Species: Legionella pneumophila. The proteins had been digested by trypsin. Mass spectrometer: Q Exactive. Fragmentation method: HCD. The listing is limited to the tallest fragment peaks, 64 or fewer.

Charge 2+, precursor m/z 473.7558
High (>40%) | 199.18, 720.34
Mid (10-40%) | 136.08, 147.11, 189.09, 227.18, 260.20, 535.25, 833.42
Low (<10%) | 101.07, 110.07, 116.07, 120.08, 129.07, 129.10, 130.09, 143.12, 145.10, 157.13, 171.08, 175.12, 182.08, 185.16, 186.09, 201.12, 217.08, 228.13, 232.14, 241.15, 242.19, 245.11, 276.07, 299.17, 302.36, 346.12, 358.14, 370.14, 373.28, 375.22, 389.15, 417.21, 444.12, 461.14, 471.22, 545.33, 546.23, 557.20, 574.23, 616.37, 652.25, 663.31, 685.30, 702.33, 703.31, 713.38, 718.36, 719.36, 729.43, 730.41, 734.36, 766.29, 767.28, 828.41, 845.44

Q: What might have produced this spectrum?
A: ILGQC(+57.02)DLK [near certain, 99%]

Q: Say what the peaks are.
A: [(101.07, "imm. Q"), (129.10, "y(1)-H2O"), (130.09, "y(1)-NH3"), (147.11, "y(1)"), (186.09, "GQ internal"), (199.18, "a(2)"), (227.18, "b(2)"), (242.19, "y(2)-H2O"), (260.20, "y(2)"), (276.07, "C(+57.02)D internal"), (299.17, "LGQ internal"), (346.12, "GQC(+57.02) internal"), (375.22, "y(3)"), (389.15, "C(+57.02)DL internal"), (417.21, "y(7)^2"), (461.14, "GQC(+57.02)D internal"), (535.25, "y(4)"), (663.31, "y(5)"), (702.33, "y(6)-H2O"), (703.31, "y(6)-NH3"), (720.34, "y(6)"), (833.42, "y(7)")]

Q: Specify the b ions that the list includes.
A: b2.

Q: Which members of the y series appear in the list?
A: y1, y2, y3, y4, y5, y6 and y7.

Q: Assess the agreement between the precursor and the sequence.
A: Compared with the calculated m/z (473.7550), the error amounts to +1.8 ppm.